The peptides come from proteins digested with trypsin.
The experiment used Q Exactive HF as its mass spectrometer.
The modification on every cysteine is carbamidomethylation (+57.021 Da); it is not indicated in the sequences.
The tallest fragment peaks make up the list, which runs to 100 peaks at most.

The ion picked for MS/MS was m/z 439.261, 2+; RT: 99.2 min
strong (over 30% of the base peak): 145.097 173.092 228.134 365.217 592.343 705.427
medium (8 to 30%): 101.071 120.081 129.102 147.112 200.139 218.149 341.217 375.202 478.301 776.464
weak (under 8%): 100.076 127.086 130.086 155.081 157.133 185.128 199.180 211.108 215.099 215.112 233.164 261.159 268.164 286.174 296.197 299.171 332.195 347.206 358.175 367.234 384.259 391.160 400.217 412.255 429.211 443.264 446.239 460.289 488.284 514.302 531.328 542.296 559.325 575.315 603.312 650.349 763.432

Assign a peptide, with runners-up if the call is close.
1. TALNLFAK	high, 99%

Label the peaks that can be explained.
147.11 → y1
218.15 → y2
365.22 → y3
478.30 → y4
592.34 → y5
705.43 → y6
776.46 → y7
173.09 → b2
286.17 → b3
400.22 → b4
129.10 → y1-H2O
130.09 → y1-NH3
200.14 → y2-H2O
347.21 → y3-H2O
460.29 → y4-H2O
575.32 → y5-NH3
155.08 → b2-H2O
268.16 → b3-H2O
145.10 → a2
157.13 → internal AL-CO
185.13 → internal AL
228.13 → internal LN
233.16 → internal LF-CO
261.16 → internal LF
299.17 → internal ALN
332.20 → internal LFA
341.22 → internal LNL
375.20 → internal NLF
412.26 → internal ALNL
446.24 → internal NLFA
488.28 → internal LNLF
120.08 → Imm-F

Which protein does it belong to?
Transcriptional regulator, TetR family (NAMH_0571, B9L8M9, Nautilia profundicola), residues 26 to 33.